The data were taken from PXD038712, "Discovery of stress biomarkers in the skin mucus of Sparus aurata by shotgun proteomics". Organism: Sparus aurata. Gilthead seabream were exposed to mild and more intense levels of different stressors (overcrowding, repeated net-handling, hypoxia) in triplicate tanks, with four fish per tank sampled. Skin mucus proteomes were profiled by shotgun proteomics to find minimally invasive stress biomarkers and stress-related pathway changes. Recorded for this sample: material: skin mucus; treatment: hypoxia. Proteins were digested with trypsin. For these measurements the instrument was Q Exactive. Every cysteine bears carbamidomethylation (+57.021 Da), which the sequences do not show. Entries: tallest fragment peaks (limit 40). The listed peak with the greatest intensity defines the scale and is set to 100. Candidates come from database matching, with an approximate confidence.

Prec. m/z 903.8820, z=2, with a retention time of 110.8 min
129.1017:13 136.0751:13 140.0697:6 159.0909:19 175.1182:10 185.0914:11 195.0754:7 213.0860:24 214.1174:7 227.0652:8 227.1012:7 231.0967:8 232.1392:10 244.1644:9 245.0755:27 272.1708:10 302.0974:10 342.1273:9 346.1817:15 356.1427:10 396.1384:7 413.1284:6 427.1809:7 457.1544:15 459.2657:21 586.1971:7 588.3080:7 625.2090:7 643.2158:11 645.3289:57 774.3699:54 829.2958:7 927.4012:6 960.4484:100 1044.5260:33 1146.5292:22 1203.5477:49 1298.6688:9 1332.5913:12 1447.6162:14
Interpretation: ETEDEGWWEGELNGR
P(correct): 0.99
Modifications: none
Calculated mass: 1805.7493 Da
Matched intensity: 76%
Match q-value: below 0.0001
Protein match: SH3 domain containing 21 (sh3d21, A0A671XES5)
Location: 246-260
Observed mass: 1805.749 Da
Residues the ladder does not order: E1-T2
Explained peaks:
y1 175.1182
y2 232.1392
y3 346.1817
y4 459.2657
y5 588.3080
y6 645.3289
y7 774.3699
y8 960.4484
y9 1146.5292
y10 1203.5477
y11 1332.5913
y12 1447.6162
b2 231.0967
b2-18 213.0860
b3-18 342.1273
b4-18 457.1544
b5-18 586.1971
b6-18 643.2158
b7-18 829.2958
internal-ED-18 227.0652
internal-ED 245.0755
internal-DEG 302.0974
imm W 159.0909